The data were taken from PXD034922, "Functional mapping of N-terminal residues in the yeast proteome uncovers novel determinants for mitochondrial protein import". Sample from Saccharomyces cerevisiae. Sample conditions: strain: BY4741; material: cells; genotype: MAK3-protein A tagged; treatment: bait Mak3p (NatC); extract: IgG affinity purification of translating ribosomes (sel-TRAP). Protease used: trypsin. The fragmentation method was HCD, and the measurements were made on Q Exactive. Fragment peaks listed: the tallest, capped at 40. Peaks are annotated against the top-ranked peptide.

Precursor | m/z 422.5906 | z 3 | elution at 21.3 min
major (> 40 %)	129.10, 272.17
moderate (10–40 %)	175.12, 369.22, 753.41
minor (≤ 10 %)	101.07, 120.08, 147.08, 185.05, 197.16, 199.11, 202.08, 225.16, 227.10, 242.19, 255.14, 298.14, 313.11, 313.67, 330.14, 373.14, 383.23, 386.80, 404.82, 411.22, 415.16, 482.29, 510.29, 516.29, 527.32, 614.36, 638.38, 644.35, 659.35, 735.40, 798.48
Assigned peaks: 175.12 y(1), 225.16 b(2)-NH3, 242.19 b(2), 255.14 y(2)-NH3, 272.17 y(2), 298.14 PEA internal, 411.22 PEAI internal, 510.29 PEAIV internal, 614.36 y(5), 798.48 y(7)
Peptide candidates:
#1 LKPEAIVKDPR 98%
Molecular formula: C57H100N16O16; Theoretical neutral mass: 1264.7503 Da; Matched intensity: 41%; Backbone bonds with an ion: 5 of 10; Taxon: Saccharomyces cerevisiae; Order not shown by the fragments: L1-K2, P3-E4, A5-I6, V7-D9